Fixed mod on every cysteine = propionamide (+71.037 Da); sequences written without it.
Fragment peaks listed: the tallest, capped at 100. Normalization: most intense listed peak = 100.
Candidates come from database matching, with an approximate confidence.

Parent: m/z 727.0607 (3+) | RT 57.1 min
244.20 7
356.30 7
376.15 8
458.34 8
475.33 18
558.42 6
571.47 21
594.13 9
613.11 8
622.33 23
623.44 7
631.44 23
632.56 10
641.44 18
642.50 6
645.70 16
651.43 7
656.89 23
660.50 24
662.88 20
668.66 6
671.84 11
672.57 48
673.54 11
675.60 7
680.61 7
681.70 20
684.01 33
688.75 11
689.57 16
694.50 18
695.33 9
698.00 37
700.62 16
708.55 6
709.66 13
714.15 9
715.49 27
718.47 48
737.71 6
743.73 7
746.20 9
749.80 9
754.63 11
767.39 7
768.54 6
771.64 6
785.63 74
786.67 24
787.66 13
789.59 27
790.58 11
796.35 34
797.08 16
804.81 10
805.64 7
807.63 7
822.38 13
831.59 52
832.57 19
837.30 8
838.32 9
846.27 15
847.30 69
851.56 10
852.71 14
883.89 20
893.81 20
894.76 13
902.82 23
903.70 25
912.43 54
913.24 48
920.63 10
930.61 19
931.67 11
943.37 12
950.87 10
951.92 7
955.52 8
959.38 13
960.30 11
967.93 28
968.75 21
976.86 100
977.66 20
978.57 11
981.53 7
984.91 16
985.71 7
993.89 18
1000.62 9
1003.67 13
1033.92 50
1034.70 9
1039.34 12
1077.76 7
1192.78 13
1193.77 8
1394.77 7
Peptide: INQMTTEYKDGILTITIPK (prob. 0.99)
Mods: none
Precursor error: -0.2 ppm
Cleavages seen: 14 of 18
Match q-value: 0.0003
Order not shown by the fragments: K9-D10, T16-I17, P18-K19
Marked peaks: 976.86: y17++, 785.63: y7, 847.30: y15++, 912.43: b16++ or y16++, 1033.92: y18++, 672.57: y6, 698.00: b12++, 796.35: y14++ or b14-H2O++, 786.67: y7 iso1, 571.47: y5, 681.70: y12++, 641.44: b11++, 852.71: b15-H2O++, 673.54: y6 iso1, 754.63: b13++, 746.20: y13++, 613.11: b10++, 955.52: y9, 458.34: y4, 244.20: y2, 1394.77: b12, 356.30: b3, 981.53: b8

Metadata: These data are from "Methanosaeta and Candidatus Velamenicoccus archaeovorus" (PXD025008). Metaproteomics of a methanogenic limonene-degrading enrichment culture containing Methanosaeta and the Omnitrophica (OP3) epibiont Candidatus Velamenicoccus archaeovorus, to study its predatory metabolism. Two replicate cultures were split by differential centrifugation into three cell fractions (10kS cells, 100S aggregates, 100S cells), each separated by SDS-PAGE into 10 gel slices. The sample: run type: fraction series; organism: Methanosaeta and Candidatus Velamenicoccus archaeovorus (enrichment culture); material: cells; medium: methanogenic medium with limonene as carbon source; extract: 10 000 S pellet (10kS cells); fraction: gel slice 10. For digestion, trypsin was used. Instrument used: LTQ Orbitrap Velos. Fragmentation used: CID. Fragments were measured at unit resolution, so match them within 0.5 m/z.